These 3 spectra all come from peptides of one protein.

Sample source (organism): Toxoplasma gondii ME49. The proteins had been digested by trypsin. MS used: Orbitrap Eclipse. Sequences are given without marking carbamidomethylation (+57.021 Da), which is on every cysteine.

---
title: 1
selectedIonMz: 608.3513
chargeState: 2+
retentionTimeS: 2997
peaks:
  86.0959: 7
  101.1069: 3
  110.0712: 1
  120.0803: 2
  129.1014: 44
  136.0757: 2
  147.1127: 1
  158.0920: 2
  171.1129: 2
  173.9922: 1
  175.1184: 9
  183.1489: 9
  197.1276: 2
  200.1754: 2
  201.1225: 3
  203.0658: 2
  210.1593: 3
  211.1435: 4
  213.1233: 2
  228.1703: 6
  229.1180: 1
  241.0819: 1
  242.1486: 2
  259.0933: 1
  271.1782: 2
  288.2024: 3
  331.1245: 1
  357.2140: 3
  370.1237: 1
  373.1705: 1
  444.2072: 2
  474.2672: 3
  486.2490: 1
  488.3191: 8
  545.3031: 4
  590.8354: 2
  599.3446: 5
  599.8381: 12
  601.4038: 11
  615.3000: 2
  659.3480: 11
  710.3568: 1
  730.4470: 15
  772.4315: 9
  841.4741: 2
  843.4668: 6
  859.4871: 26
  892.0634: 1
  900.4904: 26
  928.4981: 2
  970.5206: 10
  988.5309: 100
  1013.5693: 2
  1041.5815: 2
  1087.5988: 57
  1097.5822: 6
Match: KVEEELSLLR, 99%
Assigned peaks:
988.5309	y8
1087.5988	y9
859.4871	y7
730.4470	y6
599.8381	p-NH3++
601.4038	y5
970.5206	y8-H2O
175.1184	y1
488.3191	y4
86.0959	imm(L/I)
228.1703	b2
599.3446	p-H2O++
211.1435	b2-NH3
357.2140	b3
201.1225	internal-LS
210.1593	b2-H2O
101.1069	a1
288.2024	y2
928.4981	b8
200.1754	a2
841.4741	y7-H2O
271.1782	y2-NH3
1041.5815	b9
158.0920	y1-NH3
615.3000	b5
259.0933	internal-EE
241.0819	internal-EE-H2O
229.1180	internal-VE

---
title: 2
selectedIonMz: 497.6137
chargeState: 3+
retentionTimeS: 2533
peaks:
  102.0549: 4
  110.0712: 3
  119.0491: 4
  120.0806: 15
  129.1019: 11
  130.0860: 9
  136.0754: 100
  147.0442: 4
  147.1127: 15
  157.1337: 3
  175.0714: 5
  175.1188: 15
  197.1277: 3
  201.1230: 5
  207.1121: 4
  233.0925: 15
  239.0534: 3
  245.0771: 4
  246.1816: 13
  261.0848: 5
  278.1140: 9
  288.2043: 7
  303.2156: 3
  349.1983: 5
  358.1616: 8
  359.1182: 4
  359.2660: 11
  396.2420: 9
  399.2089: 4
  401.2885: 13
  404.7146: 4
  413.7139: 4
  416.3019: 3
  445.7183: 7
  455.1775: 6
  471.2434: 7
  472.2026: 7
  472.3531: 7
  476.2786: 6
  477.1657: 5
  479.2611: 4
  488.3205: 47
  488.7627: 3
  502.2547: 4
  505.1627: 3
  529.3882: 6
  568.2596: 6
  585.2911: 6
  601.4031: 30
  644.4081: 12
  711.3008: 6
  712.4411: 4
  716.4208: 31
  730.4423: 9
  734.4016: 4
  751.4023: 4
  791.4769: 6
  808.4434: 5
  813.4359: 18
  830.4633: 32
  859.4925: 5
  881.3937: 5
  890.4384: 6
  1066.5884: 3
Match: M[+15.9949]KKVEEELSLLR, 99%
Assigned peaks:
488.3205	y4
601.4031	y5
175.1188	y1
401.2885	y3
730.4423	y6
358.1616	internal-VEE
288.2043	y2
445.7183	b7++
476.2786	p-CH4SO+++
890.4384	b7
859.4925	y7
102.0549	imm(E)
502.2547	b8++
712.4411	y6-H2O
Probable co-eluting peptide: YNDELLVK [z=2] - y1 147.1127, y2 246.1816, b2 278.1140, y3 359.2660, y4 472.3531, y6 716.4208, y7 830.4633

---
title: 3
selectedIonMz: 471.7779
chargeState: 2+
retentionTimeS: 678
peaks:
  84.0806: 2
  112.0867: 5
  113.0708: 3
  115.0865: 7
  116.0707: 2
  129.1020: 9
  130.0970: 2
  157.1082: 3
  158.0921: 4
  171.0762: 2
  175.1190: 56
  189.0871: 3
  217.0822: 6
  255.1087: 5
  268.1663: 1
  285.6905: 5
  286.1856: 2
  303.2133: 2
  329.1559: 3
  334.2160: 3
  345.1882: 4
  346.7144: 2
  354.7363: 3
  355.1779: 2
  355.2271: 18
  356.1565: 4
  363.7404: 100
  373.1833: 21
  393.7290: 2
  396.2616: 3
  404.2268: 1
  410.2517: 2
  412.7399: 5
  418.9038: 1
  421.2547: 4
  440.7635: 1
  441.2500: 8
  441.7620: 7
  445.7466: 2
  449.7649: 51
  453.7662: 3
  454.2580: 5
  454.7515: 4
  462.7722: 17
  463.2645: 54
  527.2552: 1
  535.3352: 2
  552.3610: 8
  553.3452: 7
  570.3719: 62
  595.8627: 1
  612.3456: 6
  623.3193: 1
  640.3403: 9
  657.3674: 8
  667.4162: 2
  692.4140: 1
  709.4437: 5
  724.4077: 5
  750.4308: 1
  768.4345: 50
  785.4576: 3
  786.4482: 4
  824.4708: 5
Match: TDRPGLKR, 99%
Assigned peaks:
363.7404	y6++
570.3719	y5
175.1190	y1
463.2645	p-NH3++
768.4345	b7
373.1833	b3
355.2271	y6-NH3++
462.7722	p-H2O++
640.3403	b6
553.3452	y5-NH3
217.0822	b2
612.3456	a6
709.4437	y6-NH3
112.0867	imm(R-NH3)
412.7399	y7-NH3++
285.6905	y5++
824.4708	y7-NH3
421.2547	y7++
158.0921	y1-NH3
356.1565	b3-NH3
345.1882	a3
396.2616	internal-PGLK
189.0871	a2
157.1082	y1-H2O
84.0806	imm(K-NH3)
303.2133	y2
286.1856	y2-NH3
268.1663	internal-PGL
527.2552	b5
623.3193	b6-NH3
750.4308	b7-H2O

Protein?
Dense granule protein 3 (GRA3, B6KEU8).

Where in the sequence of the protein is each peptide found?
MKKVEEELSLLR (112-123), KVEEELSLLR (114-123), TDRPGLKR (130-137).

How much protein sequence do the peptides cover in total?
9%, that is 20 of 222 residues.